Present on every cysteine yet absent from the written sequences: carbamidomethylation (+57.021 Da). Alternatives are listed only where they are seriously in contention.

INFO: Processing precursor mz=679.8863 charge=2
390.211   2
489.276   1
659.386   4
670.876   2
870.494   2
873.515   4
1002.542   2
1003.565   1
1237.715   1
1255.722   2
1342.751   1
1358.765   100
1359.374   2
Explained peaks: y3 +SQR 390.211 | y4 +V 489.276 | y6 +AV 659.386 | y7 +K(hib) 873.515 | y8 +E 1002.542 | b7 870.494 | parent-H2O^2 670.876 | parent 1358.765
Putative peptide: DKIEK(hib)AVVSQR
Confidence: low, 40%

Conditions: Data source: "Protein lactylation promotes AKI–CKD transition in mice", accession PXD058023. The origin of the sample is Mus musculus. Experimental condition: material: kidney. Protease used: trypsin. The mass spectrometer was timsTOF Pro. These are deconvoluted peaks, so an ion of higher charge, the precursor included, can appear at its 1+ m/z.